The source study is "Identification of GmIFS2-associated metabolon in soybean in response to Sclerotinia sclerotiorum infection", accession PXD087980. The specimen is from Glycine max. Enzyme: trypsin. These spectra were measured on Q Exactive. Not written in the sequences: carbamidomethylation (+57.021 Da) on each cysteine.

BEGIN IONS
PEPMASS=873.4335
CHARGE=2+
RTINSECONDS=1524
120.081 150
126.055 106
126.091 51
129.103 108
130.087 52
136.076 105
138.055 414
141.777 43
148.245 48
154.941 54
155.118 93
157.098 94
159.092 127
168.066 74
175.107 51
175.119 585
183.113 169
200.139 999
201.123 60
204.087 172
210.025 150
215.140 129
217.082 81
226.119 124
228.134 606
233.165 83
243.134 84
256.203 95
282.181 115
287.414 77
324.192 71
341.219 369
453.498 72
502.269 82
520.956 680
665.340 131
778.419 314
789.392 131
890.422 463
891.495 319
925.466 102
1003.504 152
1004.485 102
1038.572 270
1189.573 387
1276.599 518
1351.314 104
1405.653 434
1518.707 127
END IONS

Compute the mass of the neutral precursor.
Multiplying (m/z − 1.00728) by 2 gives a neutral mass of 1744.852 Da.

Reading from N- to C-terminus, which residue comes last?
R, arginine.

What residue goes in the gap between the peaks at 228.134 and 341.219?
That is a gap of 113.085, so it matches leucine or isoleucine (L/I) (residue mass 113.084).

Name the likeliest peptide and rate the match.
NLLESGELTQEEIDR [very strong]

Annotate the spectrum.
{"175.119": "y_1", "200.139": "a_2", "215.140": "int. LT", "217.082": "int. ES", "228.134": "b_2", "243.134": "int. LE", "324.192": "b_3-17", "341.219": "b_3", "890.422": "y_7", "1003.504": "y_8", "1189.573": "y_10", "1276.599": "y_11", "1405.653": "y_12"}